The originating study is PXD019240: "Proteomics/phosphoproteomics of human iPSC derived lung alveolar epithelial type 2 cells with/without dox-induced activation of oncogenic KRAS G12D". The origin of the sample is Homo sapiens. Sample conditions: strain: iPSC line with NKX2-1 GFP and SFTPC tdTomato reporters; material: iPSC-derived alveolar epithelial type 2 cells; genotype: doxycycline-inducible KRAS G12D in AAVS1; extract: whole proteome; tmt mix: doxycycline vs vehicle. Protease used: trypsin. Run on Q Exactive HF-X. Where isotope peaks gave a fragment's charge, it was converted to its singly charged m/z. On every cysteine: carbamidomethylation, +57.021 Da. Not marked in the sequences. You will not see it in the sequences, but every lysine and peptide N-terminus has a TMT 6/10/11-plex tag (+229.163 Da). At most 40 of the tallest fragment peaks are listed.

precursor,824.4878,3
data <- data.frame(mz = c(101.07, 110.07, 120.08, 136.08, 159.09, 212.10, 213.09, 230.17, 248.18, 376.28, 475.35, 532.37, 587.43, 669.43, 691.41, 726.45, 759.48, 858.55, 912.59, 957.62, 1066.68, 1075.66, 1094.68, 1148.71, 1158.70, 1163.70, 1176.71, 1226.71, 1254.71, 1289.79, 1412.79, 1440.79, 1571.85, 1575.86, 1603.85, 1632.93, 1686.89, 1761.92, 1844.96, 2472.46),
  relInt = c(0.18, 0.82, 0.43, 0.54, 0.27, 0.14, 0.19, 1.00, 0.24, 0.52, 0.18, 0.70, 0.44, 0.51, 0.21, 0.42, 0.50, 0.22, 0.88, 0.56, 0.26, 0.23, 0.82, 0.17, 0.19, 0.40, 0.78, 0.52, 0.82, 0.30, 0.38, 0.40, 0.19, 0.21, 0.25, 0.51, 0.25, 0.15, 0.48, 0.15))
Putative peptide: KPIDYTILDDIGHGVK (near certain, 99%)
Mods: only the fixed ones | Error: +0.5 ppm | Bonds covered: 11 of 15 | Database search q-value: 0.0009 | Source protein: Abl interactor 2 (ABI2, Q9NYB9) | Residues the ladder does not order: P2-D4, L8-D10
Peak identities: 110.07: imm H, 136.08: imm Y, 230.17: whole tag, 376.28: y1, 475.35: y2, 532.37: y3, 587.43: b1, 669.43: y4, 726.45: y5, 912.59: b4, 1075.66: b5, 1148.71: a6, 1158.70: b6-H2O, 1176.71: b6, 1289.79: b7, 1632.93: b10